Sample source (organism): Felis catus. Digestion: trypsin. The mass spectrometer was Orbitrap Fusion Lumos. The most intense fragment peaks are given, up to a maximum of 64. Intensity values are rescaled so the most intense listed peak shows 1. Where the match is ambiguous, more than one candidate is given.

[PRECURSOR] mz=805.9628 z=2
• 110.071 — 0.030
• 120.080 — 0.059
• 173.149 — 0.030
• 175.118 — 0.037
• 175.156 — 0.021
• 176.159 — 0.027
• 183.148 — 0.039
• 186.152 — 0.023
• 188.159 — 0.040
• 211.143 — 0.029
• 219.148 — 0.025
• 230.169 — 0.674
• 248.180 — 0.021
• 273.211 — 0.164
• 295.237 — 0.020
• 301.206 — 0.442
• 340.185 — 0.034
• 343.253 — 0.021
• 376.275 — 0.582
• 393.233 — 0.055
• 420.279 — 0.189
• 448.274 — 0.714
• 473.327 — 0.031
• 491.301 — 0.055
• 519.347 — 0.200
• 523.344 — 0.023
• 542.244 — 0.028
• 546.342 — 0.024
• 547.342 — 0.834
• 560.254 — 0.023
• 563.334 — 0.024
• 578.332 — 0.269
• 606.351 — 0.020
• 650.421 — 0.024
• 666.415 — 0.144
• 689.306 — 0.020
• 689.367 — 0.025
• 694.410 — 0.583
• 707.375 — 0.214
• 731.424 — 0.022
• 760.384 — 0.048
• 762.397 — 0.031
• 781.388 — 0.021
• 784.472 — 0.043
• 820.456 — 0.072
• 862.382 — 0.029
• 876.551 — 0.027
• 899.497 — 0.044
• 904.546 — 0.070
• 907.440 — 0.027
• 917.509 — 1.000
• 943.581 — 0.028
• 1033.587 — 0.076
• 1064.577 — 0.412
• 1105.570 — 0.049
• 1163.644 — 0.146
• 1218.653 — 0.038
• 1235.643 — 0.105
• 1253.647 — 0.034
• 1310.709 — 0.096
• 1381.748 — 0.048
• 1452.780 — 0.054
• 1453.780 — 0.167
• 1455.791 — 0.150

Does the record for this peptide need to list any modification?
The answer is yes: a TMT 6/10/11-plex tag on the N-terminus and a TMT 6/10/11-plex tag on K10.

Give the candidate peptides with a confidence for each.
[+229.1629]-AFVFPIESDK[+229.1629] (confidence 0.99)

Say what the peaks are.
917.509 is y6; 547.342 is b3; 448.274 is b2; 230.169 is whole tag; 694.410 is b4; 376.275 is y1; 301.206 is b1; 1064.577 is y7; 578.332 is y3; 707.375 is y4; 519.347 is a3; 420.279 is a2; 273.211 is a1; 1163.644 is y8; 666.415 is a4; 1235.643 is b9; 1310.709 is y9; 1033.587 is b7; 820.456 is y5; 904.546 is b6; 120.080 is immonium F; 491.301 is y2; 899.497 is y6-H2O; 183.148 is PI-CO internal; 340.185 is PIE internal; 211.143 is PI internal; 542.244 is PIESD internal; 876.551 is a6; 689.367 is y4-H2O